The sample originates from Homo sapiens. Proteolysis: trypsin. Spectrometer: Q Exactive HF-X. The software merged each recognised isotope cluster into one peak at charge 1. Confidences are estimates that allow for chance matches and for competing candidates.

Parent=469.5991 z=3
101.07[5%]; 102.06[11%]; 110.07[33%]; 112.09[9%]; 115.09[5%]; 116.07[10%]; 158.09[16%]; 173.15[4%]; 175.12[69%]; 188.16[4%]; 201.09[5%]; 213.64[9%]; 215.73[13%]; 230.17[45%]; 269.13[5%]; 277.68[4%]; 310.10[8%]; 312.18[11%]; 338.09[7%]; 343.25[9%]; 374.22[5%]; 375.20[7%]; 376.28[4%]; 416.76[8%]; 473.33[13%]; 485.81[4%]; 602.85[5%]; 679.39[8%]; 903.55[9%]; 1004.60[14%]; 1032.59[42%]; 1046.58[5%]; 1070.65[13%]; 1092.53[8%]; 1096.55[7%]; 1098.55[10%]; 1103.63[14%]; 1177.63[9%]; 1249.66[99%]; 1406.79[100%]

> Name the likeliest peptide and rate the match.
(tmt)-MK(tmt)NAEAER
Probability: 99%

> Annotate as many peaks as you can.
ion	m/z
precursor	1406.79
y1	175.12
cleaved tag	230.17
b5	1032.59
y1-NH3	158.09
a5	1004.60
b6	1103.63
imm. E	102.06
b4	903.55
imm. R-NH3	112.09
b3 2+	416.76
y3	375.20
y7	1046.58

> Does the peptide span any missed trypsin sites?
n = 1; after K2.

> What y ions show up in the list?
y1, y3 and y7.